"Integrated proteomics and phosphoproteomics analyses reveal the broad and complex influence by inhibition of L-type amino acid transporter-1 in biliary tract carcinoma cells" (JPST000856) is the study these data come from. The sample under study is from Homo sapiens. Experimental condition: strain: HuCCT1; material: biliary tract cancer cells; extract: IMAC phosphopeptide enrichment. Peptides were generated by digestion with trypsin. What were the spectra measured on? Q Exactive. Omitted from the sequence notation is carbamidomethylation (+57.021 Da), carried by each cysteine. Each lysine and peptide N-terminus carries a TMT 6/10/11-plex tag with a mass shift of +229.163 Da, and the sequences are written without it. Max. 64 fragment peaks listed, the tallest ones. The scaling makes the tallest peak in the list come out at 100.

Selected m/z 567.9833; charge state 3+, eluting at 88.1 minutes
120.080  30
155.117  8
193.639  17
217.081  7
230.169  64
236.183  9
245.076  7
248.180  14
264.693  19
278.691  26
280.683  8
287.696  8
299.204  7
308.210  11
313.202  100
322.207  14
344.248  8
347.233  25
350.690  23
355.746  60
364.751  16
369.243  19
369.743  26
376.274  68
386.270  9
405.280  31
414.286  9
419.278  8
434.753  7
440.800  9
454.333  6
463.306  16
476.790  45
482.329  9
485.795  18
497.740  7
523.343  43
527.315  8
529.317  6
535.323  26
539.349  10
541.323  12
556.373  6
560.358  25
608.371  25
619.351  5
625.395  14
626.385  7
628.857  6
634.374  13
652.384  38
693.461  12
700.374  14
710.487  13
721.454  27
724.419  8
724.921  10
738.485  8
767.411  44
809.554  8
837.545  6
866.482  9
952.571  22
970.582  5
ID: RLGS[+79.9663]LVDEFK (confident, 99%)
Monoisotopic mass: 1700.9268 Da; Share of listed intensity explained: 54%; Bond coverage: 7 of 9; Protein match: X-ray repair cross-complementing protein 6 (XRCC6, P12956); Protein positions: 517-526; Species: Homo sapiens; Observed mass: 1700.928 Da; Order not shown by the fragments: L2-G3, S4-L5
Fragment assignments: 313.202 is b4-H3PO4(2+), 376.274 is y1, 230.169 is whole tag, 476.790 is b7-H3PO4(2+), 767.411 is y4, 523.343 is y2, 652.384 is y3, 120.080 is imm F, 369.743 is b5-H3PO4(2+), 535.323 is p-H3PO4(3+), 278.691 is b3(2+), 952.571 is b7-H3PO4, 193.639 is b1(2+), 625.395 is b4-H3PO4, 634.374 is y3-H2O, 539.349 is b3-NH3, 386.270 is b1, 866.482 is y5, 482.329 is b2-NH3, 419.278 is b6-H3PO4(2+), 738.485 is b5-H3PO4, 217.081 is internal-DE-CO, 245.076 is internal-DE, 556.373 is b3, 837.545 is b6-H3PO4